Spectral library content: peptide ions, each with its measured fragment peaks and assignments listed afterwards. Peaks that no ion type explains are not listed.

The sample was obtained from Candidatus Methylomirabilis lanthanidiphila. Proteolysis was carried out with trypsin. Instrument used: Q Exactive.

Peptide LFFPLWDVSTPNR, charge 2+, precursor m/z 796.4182
159.092 8 Imm-W
175.119 6 y1
183.149 23 internal PL-CO
211.144 16 internal PL
212.103 2 internal PN
217.134 5 internal FP-CO
233.165 48 a2
245.129 7 internal FP
261.160 45 b2
289.160 1 y2
295.145 1 internal FF
300.170 1 internal LW
302.113 2 internal WD
358.213 6 internal FPL
369.186 5 y3-NH3
386.215 16 y3
397.222 5 internal PLW
408.229 2 b3
415.200 1 internal LWD
487.262 6 y4
505.281 1 b4
512.251 12 internal PLWD
544.291 2 internal FPLW
574.295 21 y5
611.316 4 internal PLWDV
673.364 30 y6
770.374 2 y7-H2O
788.389 38 y7
956.456 1 y8-H2O
957.440 1 y8-NH3
974.469 57 y8
1087.553 24 y9
1166.597 2 y10-H2O
1167.589 2 y10-NH3
1184.606 100 y10
1331.676 21 y11
P(correct): 0.99

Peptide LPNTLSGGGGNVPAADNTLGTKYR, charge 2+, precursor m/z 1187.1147
175.119 19 y1
183.149 9 a2
211.145 7 b2
212.103 8 internal PN
295.141 9 internal PNT-H2O
313.151 11 internal PNT
325.186 5 b3
338.182 17 y2
398.239 8 a4
408.224 8 b4-H2O
426.236 20 b4
466.284 7 y3
511.326 10 a5
521.309 6 b5-H2O
539.319 9 b5
624.344 8 y5
737.429 8 y6
838.479 11 y7
951.444 5 b11-NH3
952.528 25 y8
968.486 7 b11
1050.538 8 b12-NH3
1067.552 18 b12
1138.578 8 y10
1178.590 7 parent-NH3 2+
1306.681 100 b15
1405.727 6 y13
1576.817 8 y15
1690.851 14 y17
1747.876 7 y18
1748.867 14 y18 13C
1834.887 22 y19
P(correct): 0.99